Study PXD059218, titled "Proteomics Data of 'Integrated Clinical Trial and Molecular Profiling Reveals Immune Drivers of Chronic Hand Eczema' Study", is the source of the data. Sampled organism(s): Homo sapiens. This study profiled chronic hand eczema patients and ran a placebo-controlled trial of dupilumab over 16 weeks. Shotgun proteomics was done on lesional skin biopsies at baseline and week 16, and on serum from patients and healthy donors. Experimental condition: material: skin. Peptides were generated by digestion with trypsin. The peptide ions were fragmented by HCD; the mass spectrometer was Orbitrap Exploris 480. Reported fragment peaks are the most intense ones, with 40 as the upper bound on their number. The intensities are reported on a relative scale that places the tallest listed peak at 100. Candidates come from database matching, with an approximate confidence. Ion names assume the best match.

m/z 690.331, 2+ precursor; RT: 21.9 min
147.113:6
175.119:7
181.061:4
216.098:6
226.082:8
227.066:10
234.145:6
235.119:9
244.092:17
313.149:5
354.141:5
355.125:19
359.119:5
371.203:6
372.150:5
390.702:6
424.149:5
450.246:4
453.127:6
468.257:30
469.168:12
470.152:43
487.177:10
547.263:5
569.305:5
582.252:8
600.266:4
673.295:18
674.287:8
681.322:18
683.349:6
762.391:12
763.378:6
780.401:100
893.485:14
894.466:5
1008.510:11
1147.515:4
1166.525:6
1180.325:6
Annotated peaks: 147.11 [y1]; 234.15 [y2]; 371.20 [y3]; 468.26 [y4]; 569.31 [y5]; 683.35 [y6]; 780.40 [y7]; 390.70 [y7++]; 893.49 [y8]; 1008.51 [y9]; 244.09 [b2]; 372.15 [b3]; 487.18 [b4]; 600.27 [b5]; 450.25 [y4-H2O]; 762.39 [y7-H2O]; 763.38 [y7-NH3]; 226.08 [b2-H2O]; 227.07 [b2-NH3]; 354.14 [b3-H2O]; 355.13 [b3-NH3]; 469.17 [b4-H2O]; 470.15 [b4-NH3]; 582.25 [b5-H2O]; 216.10 [a2]; 681.32 [prec-H2O++]; 235.12 [int. PH]; 313.15 [int. PNT]; 359.12 [int. DQD]; 547.26 [int. PNTPH]
Candidates:
- QDQDLPNTPHSK, probability 99%
Calculated monoisotopic mass: 1378.6477 Da; Intensity explained: 86%; Bonds covered: 10 of 11; Protein: Desmocollin-1 (DSC1, Q08554); Taxon: Homo sapiens; Peptide ends: one end was not made by the enzyme; Stretches of unproven order: Q1-D2